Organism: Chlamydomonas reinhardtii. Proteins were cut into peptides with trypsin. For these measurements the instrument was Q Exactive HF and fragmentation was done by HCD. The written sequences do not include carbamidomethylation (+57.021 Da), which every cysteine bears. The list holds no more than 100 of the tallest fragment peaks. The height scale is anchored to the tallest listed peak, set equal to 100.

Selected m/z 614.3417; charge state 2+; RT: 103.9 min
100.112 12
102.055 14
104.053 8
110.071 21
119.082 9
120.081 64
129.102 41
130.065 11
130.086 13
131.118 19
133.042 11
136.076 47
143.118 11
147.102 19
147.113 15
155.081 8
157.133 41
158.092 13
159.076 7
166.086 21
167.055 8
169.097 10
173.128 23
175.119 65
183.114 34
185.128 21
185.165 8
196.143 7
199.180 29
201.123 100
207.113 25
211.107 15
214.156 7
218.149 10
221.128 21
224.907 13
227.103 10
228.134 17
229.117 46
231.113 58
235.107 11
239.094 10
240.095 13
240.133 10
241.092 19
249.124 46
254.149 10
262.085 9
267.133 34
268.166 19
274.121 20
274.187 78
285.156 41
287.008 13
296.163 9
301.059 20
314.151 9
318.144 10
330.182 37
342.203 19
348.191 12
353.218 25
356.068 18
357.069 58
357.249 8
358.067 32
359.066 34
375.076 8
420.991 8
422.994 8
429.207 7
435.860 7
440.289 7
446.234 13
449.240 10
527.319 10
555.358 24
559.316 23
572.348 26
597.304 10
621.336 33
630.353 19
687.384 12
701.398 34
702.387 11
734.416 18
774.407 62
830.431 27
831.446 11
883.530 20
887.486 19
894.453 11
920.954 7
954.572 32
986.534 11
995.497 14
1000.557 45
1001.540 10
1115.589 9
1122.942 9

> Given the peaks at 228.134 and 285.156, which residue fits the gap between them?
Observed difference: 57.022. Matching residue: glycine (G). Residue mass: 57.021.

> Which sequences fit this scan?
LNGLEAALGDVR
Probability: 99%

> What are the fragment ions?
y1 at 175.119, y2 at 274.187, y4 at 446.234, y5 at 559.316, y6 at 630.353, y7 at 701.398, y8 at 830.431, y10 at 1000.557, b2 at 228.134, b3 at 285.156, y1-NH3 at 158.092, y4-NH3 at 429.207, b2-NH3 at 211.107, immonium E at 102.055

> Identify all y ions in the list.
y1, y2, y4, y5, y6, y7, y8 and y10.

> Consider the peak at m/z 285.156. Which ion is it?
m/z 285.156 represents b3, namely the first 3 residues (LNG), charge 1+.

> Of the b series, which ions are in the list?
b2 and b3.

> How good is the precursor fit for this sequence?
A theoretical m/z of 614.3382 puts the error at +5.7 ppm.